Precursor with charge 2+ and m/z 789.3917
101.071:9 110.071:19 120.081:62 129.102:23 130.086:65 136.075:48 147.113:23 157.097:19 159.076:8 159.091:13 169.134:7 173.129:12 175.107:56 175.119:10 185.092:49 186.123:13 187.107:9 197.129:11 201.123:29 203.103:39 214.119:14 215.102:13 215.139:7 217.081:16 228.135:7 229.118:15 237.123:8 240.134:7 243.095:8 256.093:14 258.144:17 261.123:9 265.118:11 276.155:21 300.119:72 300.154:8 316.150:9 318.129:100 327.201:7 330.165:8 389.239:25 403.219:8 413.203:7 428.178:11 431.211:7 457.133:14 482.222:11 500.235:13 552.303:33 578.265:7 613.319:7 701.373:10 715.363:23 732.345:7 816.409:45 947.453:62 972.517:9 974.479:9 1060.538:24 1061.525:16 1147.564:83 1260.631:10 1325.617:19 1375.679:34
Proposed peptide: TTDLSLMTYYLEK
Match probability: 0.99
Modified residues: none | Chemical formula: C71H112N14O24S | Monoisotopic mass: 1576.7695 Da | Precursor mass error: -0.4 ppm | Source protein: Epithelial cell adhesion molecule (epcam, A0AC58H463) | Stretches of unproven order: none
Peak labels: y1-H2O = 129.10; y1-NH3 = 130.09; immonium Y = 136.08; y1 = 147.11; int LS-CO = 173.13; a2 = 175.11; b2-H2O = 185.09; int LS = 201.12; b2 = 203.10; int TD = 217.08; int DL = 229.12; int TY-CO = 237.12; y2-H2O = 258.14; int TY = 265.12; y2 = 276.16; b3-H2O = 300.12; int DLS = 316.15; b3 = 318.13; int TDL = 330.17; y3 = 389.24; a4 = 403.22; b4-H2O = 413.20; int TYY = 428.18; b4 = 431.21; b5-H2O = 500.24; y4 = 552.30; b6-H2O = 613.32; y5 = 715.36; y6 = 816.41; y7 = 947.45; y8 = 1060.54; y9 = 1147.56; y11 = 1375.68

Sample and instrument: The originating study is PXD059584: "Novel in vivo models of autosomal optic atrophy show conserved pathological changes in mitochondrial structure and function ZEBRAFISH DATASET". Sample organism: Danio rerio. Sample conditions: material: larval heads. Digestion enzyme: trypsin. Source instrument: Q Exactive. Peaks come from MaxQuant's processed lists, in which most multiply charged fragments are given as 1+.